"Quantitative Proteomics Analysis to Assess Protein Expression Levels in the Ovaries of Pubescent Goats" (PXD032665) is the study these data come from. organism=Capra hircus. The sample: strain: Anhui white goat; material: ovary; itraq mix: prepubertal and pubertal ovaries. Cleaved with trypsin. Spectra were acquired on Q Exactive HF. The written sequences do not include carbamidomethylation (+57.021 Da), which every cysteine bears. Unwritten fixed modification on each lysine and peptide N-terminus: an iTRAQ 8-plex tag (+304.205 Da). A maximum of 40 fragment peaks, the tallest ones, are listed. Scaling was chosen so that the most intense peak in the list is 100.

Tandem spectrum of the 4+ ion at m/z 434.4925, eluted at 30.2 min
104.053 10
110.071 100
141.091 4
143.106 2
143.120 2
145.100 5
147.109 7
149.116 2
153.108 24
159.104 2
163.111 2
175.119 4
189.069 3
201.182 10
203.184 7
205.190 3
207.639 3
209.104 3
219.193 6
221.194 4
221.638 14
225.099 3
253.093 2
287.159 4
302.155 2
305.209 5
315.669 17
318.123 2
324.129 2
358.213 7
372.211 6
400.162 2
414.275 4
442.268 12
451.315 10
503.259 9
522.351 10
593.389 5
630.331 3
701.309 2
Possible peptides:
* HMGLFDHAAK: 0.99
Precursor error: -5.0 ppm
Bonds covered: 8 of 9
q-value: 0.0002
From protein: Isocitrate dehydrogenase [NAD] subunit, mitochondrial (IDH3A, A0A8C2QX64)
Protein positions: 345-354
Organism: Capra hircus
Neutral mass: 1733.941 Da
Identified fragments:
M immonium: 104.053
H immonium: 110.071
MG internal: 189.069
HA internal: 209.104
b1^2+: 221.638
DH-CO internal: 225.099
DH internal: 253.093
b2^2+: 287.159
whole tag: 305.209
b3^2+: 315.669
DHA internal: 324.129
b4^2+: 372.211
FDH internal: 400.162
a1: 414.275
b1: 442.268
y1: 451.315
b6^2+: 503.259
y2: 522.351
y3: 593.389
b3: 630.331